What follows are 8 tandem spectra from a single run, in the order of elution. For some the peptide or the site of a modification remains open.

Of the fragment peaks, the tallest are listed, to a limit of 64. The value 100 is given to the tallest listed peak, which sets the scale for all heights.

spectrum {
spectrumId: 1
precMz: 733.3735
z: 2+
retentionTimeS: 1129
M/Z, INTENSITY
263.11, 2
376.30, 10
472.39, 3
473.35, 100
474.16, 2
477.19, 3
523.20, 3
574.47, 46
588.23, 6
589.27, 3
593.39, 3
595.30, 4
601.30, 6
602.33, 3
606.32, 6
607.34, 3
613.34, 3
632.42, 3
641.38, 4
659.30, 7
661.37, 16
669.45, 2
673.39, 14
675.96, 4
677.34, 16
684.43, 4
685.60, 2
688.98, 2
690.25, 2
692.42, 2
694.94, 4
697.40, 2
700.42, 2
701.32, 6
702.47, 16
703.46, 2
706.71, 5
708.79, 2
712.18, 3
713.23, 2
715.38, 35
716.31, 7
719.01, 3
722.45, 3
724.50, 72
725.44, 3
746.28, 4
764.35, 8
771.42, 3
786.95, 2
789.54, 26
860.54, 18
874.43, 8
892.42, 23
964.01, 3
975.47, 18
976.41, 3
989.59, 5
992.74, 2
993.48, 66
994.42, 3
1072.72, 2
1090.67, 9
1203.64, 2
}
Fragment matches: 263.11 b(2) | 376.30 y(1) or b(3) | 473.35 y(2) | 474.16 y(2) M+1 | 477.19 b(4) | 574.47 y(3) | 588.23 b(5)-18 | 606.32 b(5) | 607.34 b(5) M+1 | 659.30 b(6)-18 | 675.96 y(10)^2 | 677.34 b(6) | 684.43 y(4)-18 | 702.47 y(4) | 703.46 y(4) M+1 | 724.50 precursor-18^2 | 746.28 b(7)-18 | 764.35 b(7) | 771.42 y(5)-18 | 789.54 y(5) | 860.54 y(6) | 874.43 b(8)-18 | 892.42 b(8) | 975.47 b(9)-18 | 989.59 y(7) | 993.48 b(9) | 994.42 b(9) M+1 | 1072.72 y(8)-18 | 1090.67 y(8) | 1203.64 y(9)
Top candidate: DM(ox)ITEASQTPK(tmt)
Confidence: 0.99
Chemical formula: C58[13C]4H105N14[15N]O23S | Precursor mass error: -0.6 ppm | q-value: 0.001

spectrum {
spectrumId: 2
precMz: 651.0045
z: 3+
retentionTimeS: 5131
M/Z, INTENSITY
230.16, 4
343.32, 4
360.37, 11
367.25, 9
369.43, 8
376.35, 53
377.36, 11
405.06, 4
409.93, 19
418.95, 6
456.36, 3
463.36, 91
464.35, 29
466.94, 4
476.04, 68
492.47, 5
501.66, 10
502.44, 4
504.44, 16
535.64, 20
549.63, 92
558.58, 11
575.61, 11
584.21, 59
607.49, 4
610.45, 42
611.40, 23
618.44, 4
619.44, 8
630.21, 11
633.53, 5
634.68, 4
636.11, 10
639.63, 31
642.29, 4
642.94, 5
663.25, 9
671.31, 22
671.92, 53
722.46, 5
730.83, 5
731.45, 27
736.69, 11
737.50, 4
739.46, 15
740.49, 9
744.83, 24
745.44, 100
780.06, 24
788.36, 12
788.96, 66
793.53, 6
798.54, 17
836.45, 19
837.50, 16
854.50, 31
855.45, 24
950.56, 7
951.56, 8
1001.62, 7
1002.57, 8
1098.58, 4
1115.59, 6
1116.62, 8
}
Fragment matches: 367.25 b(1) | 369.43 b(5)^2 | 376.35 y(1) | 377.36 y(1) M+1 | 409.93 b(6)-18^2 | 463.36 y(2) | 466.94 b(7)-18^2 | 476.04 b(7)^2 | 492.47 y(6)-18^2 | 501.66 y(6)^2 | 549.63 b(8)^2 | 558.58 y(7)^2 | 610.45 y(3) | 671.31 b(10)^2 | 722.46 y(4)-17 | 739.46 y(4) | 740.49 y(4) M+1 | 744.83 b(11)^2 or y(11)^2 | 788.36 b(12)^2 | 836.45 b(6) | 854.50 y(5) | 950.56 b(7) | 1001.62 y(6) | 1098.58 y(7)-17 | 1115.59 y(7)
Top candidate: (tmt)-HPDASVNFS(fo)EFSK(tmt)
Confidence: 0.90
Chemical formula: C82[13C]8H133N19[15N]2O27 | Precursor mass error: +1.4 ppm | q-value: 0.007

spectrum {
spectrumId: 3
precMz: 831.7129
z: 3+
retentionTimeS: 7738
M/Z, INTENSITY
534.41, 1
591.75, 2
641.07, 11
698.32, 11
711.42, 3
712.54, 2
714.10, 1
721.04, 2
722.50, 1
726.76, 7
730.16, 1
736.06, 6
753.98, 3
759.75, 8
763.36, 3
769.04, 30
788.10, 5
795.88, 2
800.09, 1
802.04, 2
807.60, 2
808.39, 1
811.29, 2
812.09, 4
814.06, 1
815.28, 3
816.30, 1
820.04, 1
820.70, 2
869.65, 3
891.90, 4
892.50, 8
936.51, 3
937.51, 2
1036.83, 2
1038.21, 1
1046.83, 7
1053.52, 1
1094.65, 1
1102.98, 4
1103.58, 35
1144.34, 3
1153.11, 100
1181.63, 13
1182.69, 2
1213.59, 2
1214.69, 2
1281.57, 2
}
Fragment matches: 641.07 b(9)^2 | 711.42 y(7) | 891.90 b(13)^2 | 936.51 b(6) | 937.51 b(6) M+1 | 1046.83 b(16)^2 | 1102.98 b(17)^2 | 1181.63 b(8) | 1182.69 b(8) M+1 | 1213.59 y(11) | 1214.69 y(11) M+1
Top candidate: (tmt)-YGEVEEMNVC(cam)DNLGDHLVGN
Confidence: 0.90
Chemical formula: C101[13C]4H162N27[15N]O38S2 | Precursor mass error: +0.7 ppm | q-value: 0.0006

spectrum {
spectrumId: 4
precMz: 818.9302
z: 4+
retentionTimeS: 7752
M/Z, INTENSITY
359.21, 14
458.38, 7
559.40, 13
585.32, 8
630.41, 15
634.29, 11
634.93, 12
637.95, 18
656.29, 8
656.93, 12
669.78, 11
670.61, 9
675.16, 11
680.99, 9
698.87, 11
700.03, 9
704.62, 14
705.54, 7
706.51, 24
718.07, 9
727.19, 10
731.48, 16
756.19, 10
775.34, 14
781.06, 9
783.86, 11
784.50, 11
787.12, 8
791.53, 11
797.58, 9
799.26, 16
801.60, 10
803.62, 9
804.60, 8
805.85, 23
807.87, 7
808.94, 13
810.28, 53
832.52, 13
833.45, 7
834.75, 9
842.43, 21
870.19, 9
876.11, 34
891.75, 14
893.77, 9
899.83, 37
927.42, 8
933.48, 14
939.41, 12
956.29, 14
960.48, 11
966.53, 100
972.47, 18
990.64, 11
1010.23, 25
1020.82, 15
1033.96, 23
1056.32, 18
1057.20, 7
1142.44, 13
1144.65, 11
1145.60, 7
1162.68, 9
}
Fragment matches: 359.21 y(3) | 458.38 y(4) | 559.40 y(5) | 630.41 y(6) | 727.19 b(12)^2 | 731.48 y(7) | 803.62 y(16)^2 | 832.52 y(8) | 833.45 y(8) M+1 | 834.75 b(14)^2 | 891.75 b(15)^2 | 933.48 y(9) | 956.29 b(16)^2 | 990.64 y(10) | 1020.82 b(17)^2 | 1056.32 b(18)^2 | 1144.65 y(12)-18 | 1162.68 y(12)
Top candidate: NIGAK(tmt)LVQDVANNTNEEAGDGTTTATVLAR
Confidence: 0.99
Chemical formula: C133[13C]4H231N40[15N]O51 | Precursor mass error: +2.1 ppm | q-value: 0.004

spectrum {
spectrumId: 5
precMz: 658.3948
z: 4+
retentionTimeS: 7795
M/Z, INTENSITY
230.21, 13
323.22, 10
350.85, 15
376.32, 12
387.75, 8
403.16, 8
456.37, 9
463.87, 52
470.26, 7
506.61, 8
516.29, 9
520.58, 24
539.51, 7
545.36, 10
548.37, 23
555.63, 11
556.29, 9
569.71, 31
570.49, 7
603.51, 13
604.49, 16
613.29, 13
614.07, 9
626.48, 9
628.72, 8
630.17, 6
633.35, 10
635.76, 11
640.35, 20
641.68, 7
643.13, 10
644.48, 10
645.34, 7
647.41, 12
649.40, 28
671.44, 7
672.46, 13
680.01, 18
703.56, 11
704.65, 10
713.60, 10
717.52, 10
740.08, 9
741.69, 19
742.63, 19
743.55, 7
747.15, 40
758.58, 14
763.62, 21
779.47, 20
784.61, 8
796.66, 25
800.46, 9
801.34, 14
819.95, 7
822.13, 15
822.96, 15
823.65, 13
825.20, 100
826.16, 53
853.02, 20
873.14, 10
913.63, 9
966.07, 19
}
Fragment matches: 350.85 b(2)^2 | 376.32 y(1) | 387.75 y(4)^2 | 463.87 b(4)^2 | 520.58 b(5)^2 | 603.51 y(8)^2 | 672.46 a(2) | 703.56 y(10)^2 | 713.60 b(9)^2 | 747.15 y(11)^2 | 779.47 b(3)-18 | 784.61 b(11)^2 | 796.66 y(12)^2 | 853.02 y(13)^2 | 966.07 y(15)^2
Top candidate: (tmt)-IK(tmt)PEIVSVTAAC(cam)EELRK(tmt)
Confidence: 0.99
Chemical formula: C108[13C]12H207N26[15N]3O33S | Precursor mass error: +2.1 ppm | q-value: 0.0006

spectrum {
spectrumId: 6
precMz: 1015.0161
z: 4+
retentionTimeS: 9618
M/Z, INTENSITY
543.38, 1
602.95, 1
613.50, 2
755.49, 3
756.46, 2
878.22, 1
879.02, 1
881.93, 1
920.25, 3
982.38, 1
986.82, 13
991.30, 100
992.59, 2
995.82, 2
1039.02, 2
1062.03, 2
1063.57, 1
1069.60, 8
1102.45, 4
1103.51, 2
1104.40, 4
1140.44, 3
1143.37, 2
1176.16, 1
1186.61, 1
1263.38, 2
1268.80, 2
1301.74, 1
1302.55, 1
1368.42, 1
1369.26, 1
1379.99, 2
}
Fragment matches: 755.49 b(5) | 756.46 b(5) M+1 | 986.82 b(15)-18^2 | 1104.40 b(27)-98^3
Top candidate: (tmt)-SLIPDIK(tmt)PLAGQEAVVDLHADDSRIS(ph)EDETER
Confidence: 0.20
Also possible: (tmt)-SLIPDIK(tmt)PLAGQEAVVDLHADDS(ph)RISEDETER (prob. 0.20); (tmt)-SLIPDIK(tmt)PLAGQEAVVDLHADDSRISEDET(ph)ER (prob. 0.10)
The fragments leave the site open.

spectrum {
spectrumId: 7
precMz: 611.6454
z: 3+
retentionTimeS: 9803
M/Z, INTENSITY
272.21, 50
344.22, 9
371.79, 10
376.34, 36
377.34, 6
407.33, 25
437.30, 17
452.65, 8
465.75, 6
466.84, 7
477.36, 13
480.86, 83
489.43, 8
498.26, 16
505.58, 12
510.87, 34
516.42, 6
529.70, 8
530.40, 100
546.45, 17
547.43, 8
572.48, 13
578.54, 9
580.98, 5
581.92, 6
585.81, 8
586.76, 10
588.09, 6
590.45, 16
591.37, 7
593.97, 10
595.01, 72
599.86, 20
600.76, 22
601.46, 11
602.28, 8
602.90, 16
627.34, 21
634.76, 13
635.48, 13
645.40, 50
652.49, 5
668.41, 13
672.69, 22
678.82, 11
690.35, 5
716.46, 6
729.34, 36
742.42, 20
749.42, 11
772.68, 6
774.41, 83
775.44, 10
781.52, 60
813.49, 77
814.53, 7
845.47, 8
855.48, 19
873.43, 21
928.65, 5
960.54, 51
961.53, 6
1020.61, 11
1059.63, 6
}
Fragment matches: 272.21 y(2) | 344.22 b(1) | 437.30 y(7)^2 | 480.86 b(7)^2 | 498.26 y(4) | 510.87 y(8)^2 | 530.40 b(8)^2 | 546.45 y(9)^2 | 585.81 b(9)-18^2 | 595.01 b(9)^2 | 627.34 y(5)-18 | 645.40 y(5) | 668.41 b(10)^2 | 742.42 b(5) | 774.41 y(6) | 775.44 y(6) M+1 | 781.52 b(12)^2 | 813.49 b(6) | 814.53 b(6) M+1 | 873.43 y(7) | 960.54 b(7) | 961.53 b(7) M+1 | 1020.61 y(8) | 1059.63 b(8)
Top candidate: (tmt)-NPPGFAFVEFED(-h2o)PR
Confidence: 0.65
Also possible: (tmt)-NPPGFAFVEFE(-h2o)DPR (prob. 0.25)
The fragments leave the site open.

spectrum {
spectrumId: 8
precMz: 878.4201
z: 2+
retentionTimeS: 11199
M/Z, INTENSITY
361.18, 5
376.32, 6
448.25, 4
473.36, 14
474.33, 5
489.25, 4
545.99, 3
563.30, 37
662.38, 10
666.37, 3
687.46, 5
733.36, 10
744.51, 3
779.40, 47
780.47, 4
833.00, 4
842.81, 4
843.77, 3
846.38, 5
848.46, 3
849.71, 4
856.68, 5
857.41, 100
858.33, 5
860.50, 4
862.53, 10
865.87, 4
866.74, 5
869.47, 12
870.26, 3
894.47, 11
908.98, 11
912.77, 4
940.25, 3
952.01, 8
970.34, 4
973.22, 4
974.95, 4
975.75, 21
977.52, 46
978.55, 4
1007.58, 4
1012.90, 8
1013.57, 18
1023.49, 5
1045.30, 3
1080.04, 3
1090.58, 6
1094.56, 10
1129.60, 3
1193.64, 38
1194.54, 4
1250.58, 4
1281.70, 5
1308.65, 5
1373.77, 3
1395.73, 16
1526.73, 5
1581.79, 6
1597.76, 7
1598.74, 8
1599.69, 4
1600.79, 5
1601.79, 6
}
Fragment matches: 361.18 b(1) | 448.25 b(2) | 489.25 y(4)-17 | 563.30 b(3) | 662.38 b(4) | 666.37 y(5) | 733.36 b(5) | 779.40 y(6) | 780.47 y(6) M+1 | 862.53 b(6) | 869.47 precursor-18^2 | 894.47 y(7) | 977.52 b(7) | 978.55 b(7) M+1 | 1023.49 y(8) | 1090.58 b(8) | 1094.56 y(9) | 1193.64 y(10) | 1194.54 y(10) M+1 | 1250.58 b(9) | 1308.65 y(11) | 1395.73 y(12) | 1581.79 b(12)
Top candidate: (tmt)-MSDVAEDLC(cam)SMLR
Confidence: 0.99
Chemical formula: C68[13C]4H123N18[15N]O25S3 | Precursor mass error: +3.0 ppm | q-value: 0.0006

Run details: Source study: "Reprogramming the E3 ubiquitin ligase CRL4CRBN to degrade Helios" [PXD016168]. This sample is of Homo sapiens origin. Experimental condition: run type: fraction series; strain: Jurkat; material: cells; health: T-cell acute lymphoblastic leukemia cell line; time: 4 hours; tmt channels: vehicle (DMSO) x3, ALV1 1 µM, ALV2 1 µM; fraction: 8. Peptides were generated by digestion with trypsin. Instrument: Orbitrap Fusion Lumos (fragmentation by CID). Fragment masses are of low resolution, good to about 0.5 m/z.